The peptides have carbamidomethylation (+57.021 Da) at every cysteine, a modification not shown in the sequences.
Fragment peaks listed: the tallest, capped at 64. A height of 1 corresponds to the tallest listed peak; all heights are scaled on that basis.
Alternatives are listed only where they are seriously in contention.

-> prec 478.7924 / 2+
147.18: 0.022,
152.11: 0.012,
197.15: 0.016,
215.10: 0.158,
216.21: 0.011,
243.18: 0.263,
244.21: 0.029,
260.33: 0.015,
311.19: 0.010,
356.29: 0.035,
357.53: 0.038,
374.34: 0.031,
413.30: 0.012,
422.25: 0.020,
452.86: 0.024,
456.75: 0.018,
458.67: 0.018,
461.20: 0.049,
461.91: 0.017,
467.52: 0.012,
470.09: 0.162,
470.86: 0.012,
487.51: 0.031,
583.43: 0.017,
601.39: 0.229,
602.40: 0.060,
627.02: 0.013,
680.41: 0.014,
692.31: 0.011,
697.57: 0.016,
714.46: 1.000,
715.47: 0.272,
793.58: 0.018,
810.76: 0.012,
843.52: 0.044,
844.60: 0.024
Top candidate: LEININIK
ID confidence: possible
Runners-up: LEINLNIK - possible
The I/L forms fit the peaks equally well.
Observed mass: 955.570 Da
Fragment assignments (best match): y6+ 714.46, y6+ 13C 715.47, b2+ 243.18, y5+ 601.39, precursor-H2O++ 470.09, a2+ 215.10, y5+ 13C 602.40, y7+ 843.52, y3+ 374.34, y4+ 487.51, y7+ 13C 844.60, y1+ 147.18

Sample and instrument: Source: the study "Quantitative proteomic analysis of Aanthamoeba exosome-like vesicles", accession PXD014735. In terms of species, the sample is from Acanthamoeba castellanii. The study characterises extracellular vesicles released by the free-living amoeba Acanthamoeba castellanii and tests their effects on host cells. Vesicles purified from culture supernatant were profiled by label-free LC-MS/MS proteomics in a single run. EVs isolated from cell-free PYG culture medium by centrifugation and exosome isolation reagent; 10 µg protein reduced, alkylated, trypsin digested in solution, desalted; nanoLC-LTQ-Orbitrap, CID, label-free. Sample conditions: strain: ATCC 30010; material: extracellular vesicles from culture supernatant; medium: PYG medium (proteose peptone yeast extract glucose); extract: exosome-like vesicle protein, trypsin digest, desalted. Digestion was done with trypsin. Data were collected with CID fragmentation on LTQ Orbitrap. Low-resolution MS/MS; allow 0.5 m/z on fragment masses.